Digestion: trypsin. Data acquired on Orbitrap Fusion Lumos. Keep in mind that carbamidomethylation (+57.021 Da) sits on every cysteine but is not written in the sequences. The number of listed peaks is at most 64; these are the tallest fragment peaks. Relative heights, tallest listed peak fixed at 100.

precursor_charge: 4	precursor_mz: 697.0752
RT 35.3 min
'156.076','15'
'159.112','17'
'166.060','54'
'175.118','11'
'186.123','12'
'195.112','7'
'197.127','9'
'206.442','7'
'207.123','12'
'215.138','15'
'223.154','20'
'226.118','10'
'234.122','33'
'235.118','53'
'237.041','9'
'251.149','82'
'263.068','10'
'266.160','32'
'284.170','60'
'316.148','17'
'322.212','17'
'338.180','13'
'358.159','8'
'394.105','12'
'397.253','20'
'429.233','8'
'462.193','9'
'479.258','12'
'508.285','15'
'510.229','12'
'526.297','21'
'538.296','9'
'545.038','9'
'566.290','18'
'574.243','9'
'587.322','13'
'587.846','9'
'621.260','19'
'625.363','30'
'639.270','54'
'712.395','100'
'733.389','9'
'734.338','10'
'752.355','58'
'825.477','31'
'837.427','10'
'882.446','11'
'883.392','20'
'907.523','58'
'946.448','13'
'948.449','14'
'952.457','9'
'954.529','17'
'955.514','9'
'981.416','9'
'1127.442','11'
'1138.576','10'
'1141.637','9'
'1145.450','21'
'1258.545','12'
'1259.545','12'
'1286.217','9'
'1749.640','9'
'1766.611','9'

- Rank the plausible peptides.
  IHSGDEIMM(+15.99)DLKDDSQELSVEIHK
Match confidence: good
Other candidates: none found

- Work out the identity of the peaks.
  223.15 = a2, 251.15 = b2, 263.07 = internal-M(+15.99)D, 266.16 = y2-18, 284.17 = y2, 316.15 = internal-SVE, 338.18 = b3, 358.16 = internal-DEI, 394.11 = internal-MM(+15.99)D, 397.25 = y3, 429.23 = internal-ELSV, 479.26 = internal-VEIH, 508.29 = y4-18, 510.23 = b5, 526.30 = y4, 621.26 = b6-18, 625.36 = y5, 639.27 = b6, 712.40 = y6, 734.34 = b7-18, 752.36 = b7, 825.48 = y7, 883.39 = b8, 954.53 = y8, 1127.44 = b10-18, 1145.45 = b10, 1258.55 = b11, 1259.55 = b11 isotope

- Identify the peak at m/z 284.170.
  Identity of m/z 284.170: y2 - the last 2 residues (HK), charge 1+.